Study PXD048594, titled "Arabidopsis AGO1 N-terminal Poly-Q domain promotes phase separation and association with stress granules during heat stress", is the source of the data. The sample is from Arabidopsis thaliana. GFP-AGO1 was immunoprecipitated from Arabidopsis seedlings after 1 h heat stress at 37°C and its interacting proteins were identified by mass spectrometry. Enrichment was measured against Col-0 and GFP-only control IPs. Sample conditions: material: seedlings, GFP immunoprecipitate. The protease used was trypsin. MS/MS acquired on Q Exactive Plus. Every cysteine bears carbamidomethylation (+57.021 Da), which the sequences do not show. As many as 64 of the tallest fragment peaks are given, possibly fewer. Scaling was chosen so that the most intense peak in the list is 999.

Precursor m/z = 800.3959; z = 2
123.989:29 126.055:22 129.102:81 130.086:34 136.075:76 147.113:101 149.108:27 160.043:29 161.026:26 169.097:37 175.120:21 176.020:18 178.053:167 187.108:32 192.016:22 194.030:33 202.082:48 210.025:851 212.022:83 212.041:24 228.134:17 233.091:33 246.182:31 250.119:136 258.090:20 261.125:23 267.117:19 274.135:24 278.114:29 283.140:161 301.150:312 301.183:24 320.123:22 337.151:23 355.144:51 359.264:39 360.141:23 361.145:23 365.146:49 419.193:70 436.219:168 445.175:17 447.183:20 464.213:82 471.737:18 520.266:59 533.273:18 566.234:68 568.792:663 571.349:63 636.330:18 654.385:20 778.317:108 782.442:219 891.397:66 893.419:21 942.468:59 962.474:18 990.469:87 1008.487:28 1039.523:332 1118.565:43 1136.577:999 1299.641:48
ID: VSNYPPCPNPDLVK (0.99)
Calculated mass: 1598.7763 Da; Mass error: +0.6 ppm; Share of listed intensity explained: 66%; Bonds covered: 10 of 13; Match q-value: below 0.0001; Protein match: 1-aminocyclopropane-1-carboxylate oxidase 4 (ACO4, Q06588); Protein positions: 159-172; Neutral mass: 1598.777 Da
Annotated peaks: {"129.102": "y1-18", "130.086": "y1-17", "136.075": "Imm-Y", "147.113": "y1", "169.097": "b2-18", "187.108": "b2", "202.082": "SN internal", "246.182": "y2", "250.119": "NY-28 internal", "258.090": "PC internal", "261.125": "YP internal", "278.114": "NY internal", "283.140": "b3-18", "301.150": "b3", "355.144": "PPC internal", "359.264": "y3", "365.146": "SNY internal", "436.219": "a4", "447.183": "b4-17", "464.213": "b4", "471.737": "y8^2", "520.266": "y9^2", "568.792": "y10^2", "571.349": "y5", "782.442": "y7", "942.468": "y8", "1039.523": "y9", "1118.565": "y10-18", "1136.577": "y10", "1299.641": "y11"}